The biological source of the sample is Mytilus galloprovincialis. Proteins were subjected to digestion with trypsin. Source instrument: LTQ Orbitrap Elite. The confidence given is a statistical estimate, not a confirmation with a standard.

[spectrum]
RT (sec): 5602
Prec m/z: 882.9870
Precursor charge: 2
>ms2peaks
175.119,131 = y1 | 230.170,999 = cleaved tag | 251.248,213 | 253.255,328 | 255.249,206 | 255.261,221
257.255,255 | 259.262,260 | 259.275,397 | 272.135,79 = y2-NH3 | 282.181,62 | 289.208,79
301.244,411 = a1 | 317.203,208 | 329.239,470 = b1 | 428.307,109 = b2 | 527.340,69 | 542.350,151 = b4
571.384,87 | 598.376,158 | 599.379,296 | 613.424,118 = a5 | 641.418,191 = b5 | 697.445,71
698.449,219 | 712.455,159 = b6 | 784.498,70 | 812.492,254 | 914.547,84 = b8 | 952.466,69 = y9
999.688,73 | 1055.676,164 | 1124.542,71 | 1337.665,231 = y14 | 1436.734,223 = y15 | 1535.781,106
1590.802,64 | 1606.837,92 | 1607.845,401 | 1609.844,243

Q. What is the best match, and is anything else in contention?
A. [TMT6plex]-VVGGVATTISTSSSNR
Confidence: 0.99

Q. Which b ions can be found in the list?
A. b1, b2, b4, b5, b6 and b8.

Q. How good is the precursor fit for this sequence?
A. +0.8 ppm, based on a calculated m/z of 882.9863.

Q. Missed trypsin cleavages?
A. There are none.